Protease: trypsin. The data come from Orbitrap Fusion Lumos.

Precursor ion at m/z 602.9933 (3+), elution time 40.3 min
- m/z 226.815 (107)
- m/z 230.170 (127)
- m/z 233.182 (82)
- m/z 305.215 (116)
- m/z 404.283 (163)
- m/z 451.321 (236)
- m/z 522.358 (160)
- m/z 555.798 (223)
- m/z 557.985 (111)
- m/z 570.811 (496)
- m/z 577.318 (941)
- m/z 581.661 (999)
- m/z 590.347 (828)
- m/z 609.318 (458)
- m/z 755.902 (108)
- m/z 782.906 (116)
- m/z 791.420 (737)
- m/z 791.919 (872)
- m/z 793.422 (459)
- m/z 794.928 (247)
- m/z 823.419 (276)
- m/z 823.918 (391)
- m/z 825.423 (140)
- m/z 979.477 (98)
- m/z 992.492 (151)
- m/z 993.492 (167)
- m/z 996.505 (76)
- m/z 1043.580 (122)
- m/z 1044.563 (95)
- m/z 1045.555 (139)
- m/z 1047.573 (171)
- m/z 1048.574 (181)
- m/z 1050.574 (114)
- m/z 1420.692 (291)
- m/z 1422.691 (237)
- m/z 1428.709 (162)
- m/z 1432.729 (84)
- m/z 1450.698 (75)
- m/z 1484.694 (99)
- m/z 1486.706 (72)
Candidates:
1. [TMTpro]-VADYRDNM[Oxidation]AK[TMTpro]	probable
Modifications: a TMTpro tag on the N-terminus, oxidation on M8 and a TMTpro tag on K10; Calculated mass: 1805.9591 Da; Precursor mass error: -0.6 ppm; Backbone bonds with an ion: 4 of 9; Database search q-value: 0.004; Precursor neutral mass: 1805.958 Da
What each peak is: y1 +K[TMTpro] at 451.32, y2 +A at 522.36, y7^2 at 609.32, b1 +[TMTpro]-V at 404.28, b3 +AD at 590.35, y7-CH4SO^2 at 577.32, p-CH4SO^3 at 581.66, tag ion at 305.22